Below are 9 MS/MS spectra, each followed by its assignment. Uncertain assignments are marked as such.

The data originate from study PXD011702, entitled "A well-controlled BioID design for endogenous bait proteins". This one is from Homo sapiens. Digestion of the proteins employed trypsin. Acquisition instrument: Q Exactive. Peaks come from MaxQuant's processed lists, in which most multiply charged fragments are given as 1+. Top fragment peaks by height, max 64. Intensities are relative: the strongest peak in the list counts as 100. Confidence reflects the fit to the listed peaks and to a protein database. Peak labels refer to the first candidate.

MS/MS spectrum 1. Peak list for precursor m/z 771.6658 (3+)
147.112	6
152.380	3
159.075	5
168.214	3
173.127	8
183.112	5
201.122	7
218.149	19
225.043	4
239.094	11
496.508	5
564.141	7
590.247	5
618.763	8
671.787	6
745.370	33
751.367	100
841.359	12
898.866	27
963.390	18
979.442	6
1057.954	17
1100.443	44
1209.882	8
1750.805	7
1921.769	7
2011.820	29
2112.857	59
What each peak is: -
Possible peptides: unidentified

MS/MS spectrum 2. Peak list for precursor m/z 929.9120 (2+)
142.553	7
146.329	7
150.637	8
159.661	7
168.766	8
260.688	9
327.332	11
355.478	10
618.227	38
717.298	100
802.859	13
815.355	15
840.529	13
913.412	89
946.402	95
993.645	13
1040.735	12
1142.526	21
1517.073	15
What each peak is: b5 = 618.23; b6 = 717.30; b8 = 913.41; y9 = 946.40; y11 = 1142.53
Possible peptides: {"MADHYVPVPGGPNNNNY": 0.60, "other": 0.40}

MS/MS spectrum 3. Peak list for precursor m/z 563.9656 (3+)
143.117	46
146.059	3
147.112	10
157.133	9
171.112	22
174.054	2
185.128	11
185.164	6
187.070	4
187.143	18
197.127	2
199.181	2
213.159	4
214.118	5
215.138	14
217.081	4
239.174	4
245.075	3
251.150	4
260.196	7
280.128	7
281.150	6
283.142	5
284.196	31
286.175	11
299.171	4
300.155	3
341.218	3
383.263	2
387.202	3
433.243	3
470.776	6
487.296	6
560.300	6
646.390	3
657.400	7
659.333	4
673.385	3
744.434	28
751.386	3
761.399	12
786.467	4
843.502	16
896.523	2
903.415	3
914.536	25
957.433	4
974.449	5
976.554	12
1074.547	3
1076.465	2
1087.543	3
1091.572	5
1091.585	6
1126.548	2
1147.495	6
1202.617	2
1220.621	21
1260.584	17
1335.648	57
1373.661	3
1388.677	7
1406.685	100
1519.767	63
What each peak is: a2 = 143.12; y1 = 147.11; LA-CO internal = 157.13; b2 = 171.11; LA internal = 185.13; AD internal = 187.07; PV internal = 197.13; DE-CO internal = 217.08; DE internal = 245.08; y2 = 260.20; b3 = 284.20; LAD internal = 300.16; PVW(kyn) internal = 387.20; y3-NH3 = 433.24; y5 = 646.39; y13-H2O 2+ = 751.39; y8 = 976.55; y9-NH3 = 1074.55; y9 = 1091.59; y10-H2O = 1202.62; y10 = 1220.62; y11 = 1335.65; y12-H2O = 1388.68; y12 = 1406.69; y13 = 1519.77
Possible peptides: {"GILADEDSSRPVW(kyn)LK": 0.90}
Molecular formula: C74H120N20O25
Protein: Fatty acid synthase (FASN, P49327)

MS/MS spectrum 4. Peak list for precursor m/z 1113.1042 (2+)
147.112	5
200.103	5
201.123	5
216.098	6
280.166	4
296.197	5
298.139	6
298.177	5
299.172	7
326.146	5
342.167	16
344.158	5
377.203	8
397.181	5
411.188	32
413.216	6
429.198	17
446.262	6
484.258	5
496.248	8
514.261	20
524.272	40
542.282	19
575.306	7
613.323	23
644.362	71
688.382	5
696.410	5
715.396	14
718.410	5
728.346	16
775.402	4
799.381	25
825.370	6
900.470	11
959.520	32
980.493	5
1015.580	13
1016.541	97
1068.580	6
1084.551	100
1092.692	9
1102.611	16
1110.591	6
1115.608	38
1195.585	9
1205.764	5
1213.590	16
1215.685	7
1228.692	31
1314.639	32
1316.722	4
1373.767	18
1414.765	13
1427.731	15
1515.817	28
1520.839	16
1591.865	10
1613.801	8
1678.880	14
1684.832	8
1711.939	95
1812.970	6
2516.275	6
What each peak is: y1 = 147.11; AQ internal = 200.10; VT internal = 201.12; NT internal = 216.10; TPV-H2O internal = 280.17; TPV internal = 298.18; b3 = 299.17; QNT-H2O internal = 326.15; QNT internal = 344.16; y3 = 377.20; b4 = 413.22; PVTW internal = 484.26; b5-H2O = 496.25; b5 = 514.26; y6 = 644.36; PVTWLV internal = 696.41; y7 = 715.40; y9 = 959.52; y10 = 1016.54; b10 = 1110.59; y11 = 1115.61; y12 = 1228.69; y13 = 1414.77; y14 = 1515.82; b16 = 1678.88; y16 = 1711.94
Possible peptides: {"VAQNTPVTWLVGPFAPGITEK": 0.99}
Molecular formula: C104H161N25O29
Protein: Perilipin-3 (PLIN3, O60664)

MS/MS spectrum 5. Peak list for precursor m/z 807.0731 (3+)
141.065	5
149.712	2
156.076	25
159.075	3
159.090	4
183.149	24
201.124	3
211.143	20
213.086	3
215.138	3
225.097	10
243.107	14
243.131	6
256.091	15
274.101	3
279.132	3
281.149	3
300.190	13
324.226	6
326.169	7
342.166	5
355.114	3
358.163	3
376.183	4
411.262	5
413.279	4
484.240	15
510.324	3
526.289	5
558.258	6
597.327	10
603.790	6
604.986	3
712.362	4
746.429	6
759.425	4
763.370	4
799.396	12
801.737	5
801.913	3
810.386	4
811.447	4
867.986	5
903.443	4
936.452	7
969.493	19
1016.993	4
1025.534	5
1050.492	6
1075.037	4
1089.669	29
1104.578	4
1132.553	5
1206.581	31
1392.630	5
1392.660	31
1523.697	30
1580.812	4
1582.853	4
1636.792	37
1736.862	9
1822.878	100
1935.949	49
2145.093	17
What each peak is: b2-H2O = 141.07; y1 = 156.08; b2 = 159.08; immonium W = 159.09; PL-CO internal = 183.15; LS internal = 201.12; PL internal = 211.14; DP internal = 213.09; EL-CO internal = 215.14; y2-H2O = 225.10; y2 = 243.11; EL internal = 243.13; b3-H2O = 256.09; b3 = 274.10; LSV internal = 300.19; PLL internal = 324.23; DPL internal = 326.17; PLLS internal = 411.26; b5 = 484.24; PLLSV internal = 510.32; b6 = 597.33; y11 2+ = 603.79; y6 = 712.36; y7 = 799.40; b15-H2O 2+ = 801.91; y14-NH3 2+ = 810.39; y16-NH3 2+ = 903.44; y8 = 936.45; y9 = 1050.49; b21 2+ = 1132.55; y11 = 1206.58; y12 = 1392.66; y13 = 1523.70; y14 = 1636.79; y16 = 1822.88; y17 = 1935.95
Possible peptides: {"ASDPLLSVLMWGVNHSINELSH": 0.99}
Molecular formula: C107H167N29O33S
Protein: Phosphatidylinositol 5-phosphate 4-kinase type-2 alpha (PIP4K2A, P48426)

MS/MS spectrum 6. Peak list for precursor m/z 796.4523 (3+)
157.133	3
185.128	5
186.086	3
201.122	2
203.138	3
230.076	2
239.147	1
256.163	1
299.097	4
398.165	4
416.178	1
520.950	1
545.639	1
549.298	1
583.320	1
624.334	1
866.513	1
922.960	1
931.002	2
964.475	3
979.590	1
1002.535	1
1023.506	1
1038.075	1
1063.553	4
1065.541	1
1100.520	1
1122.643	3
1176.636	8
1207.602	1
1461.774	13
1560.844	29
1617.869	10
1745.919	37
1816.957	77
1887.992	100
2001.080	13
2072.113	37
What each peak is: y2-H2O = 185.13; GQ internal = 186.09; y2 = 203.14; b2-NH3 = 239.15; AAI internal = 256.16; b8 = 866.51; b9 = 979.59; b15 = 1461.77; b16 = 1560.84; b17 = 1617.87; b18 = 1745.92; b19 = 1816.96; b20 = 1887.99; b21 = 2001.08; b22 = 2072.11
Possible peptides: {"VRPGETLLIHSGSGGVGQAAIAIAL": 0.90}
Molecular formula: C105H179N31O32
Protein: Fatty acid synthase (FASN, P49327)

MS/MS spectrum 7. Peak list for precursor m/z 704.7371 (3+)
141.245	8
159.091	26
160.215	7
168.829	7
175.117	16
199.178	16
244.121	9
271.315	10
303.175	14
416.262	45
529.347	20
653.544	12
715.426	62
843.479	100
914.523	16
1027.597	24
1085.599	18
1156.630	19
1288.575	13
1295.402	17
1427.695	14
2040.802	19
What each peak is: immonium W = 159.09; y1 = 175.12; a2 = 199.18; y2 = 303.18; y3 = 416.26; y4 = 529.35; y5 = 715.43; b10 = 843.48; y7 = 914.52; y8 = 1027.60; b12 = 1085.60; y9 = 1156.63
Possible peptides: {"IIAGGLGGFGLELAQWLIQR": 0.90}
Molecular formula: C99H158N26O25
Protein: Fatty acid synthase (FASN, P49327)

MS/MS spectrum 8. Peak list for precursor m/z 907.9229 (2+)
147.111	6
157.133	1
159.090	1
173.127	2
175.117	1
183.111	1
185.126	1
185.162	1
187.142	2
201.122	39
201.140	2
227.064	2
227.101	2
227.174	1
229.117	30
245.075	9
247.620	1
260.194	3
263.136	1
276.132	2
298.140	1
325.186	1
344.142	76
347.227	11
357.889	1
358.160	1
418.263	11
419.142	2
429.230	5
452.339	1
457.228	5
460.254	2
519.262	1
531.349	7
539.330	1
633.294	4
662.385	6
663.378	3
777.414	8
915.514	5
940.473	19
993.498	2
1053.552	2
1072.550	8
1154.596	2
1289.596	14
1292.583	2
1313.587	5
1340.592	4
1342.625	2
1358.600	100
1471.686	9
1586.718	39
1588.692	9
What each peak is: y1 = 147.11; LA-CO internal = 157.13; LA internal = 185.13; a2 = 201.12; ED-H2O internal = 227.06; b2 = 229.12; ED internal = 245.08; y2 = 260.19; b3 = 344.14; y3 = 347.23; EDL internal = 358.16; y4 = 418.26; a4 = 429.23; b4 = 457.23; y5 = 531.35; y12-H2O = 1340.59; y12 = 1358.60; y13 = 1471.69; y14 = 1586.72
Possible peptides: {"VEDLCCTLYD(-h2o)M(ox)LASIK": 0.65, "VEDLCCT(-h2o)LYDM(ox)LASIK": 0.25, "other": 0.10}
Protein: Activating signal cointegrator 1 complex subunit 3 (ASCC3, Q8N3C0)

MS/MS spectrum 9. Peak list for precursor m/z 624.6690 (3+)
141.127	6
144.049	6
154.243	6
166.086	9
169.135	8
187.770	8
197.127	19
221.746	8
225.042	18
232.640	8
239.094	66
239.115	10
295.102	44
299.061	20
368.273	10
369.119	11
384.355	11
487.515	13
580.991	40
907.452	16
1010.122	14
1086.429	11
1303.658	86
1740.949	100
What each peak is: -
Possible peptides: not identified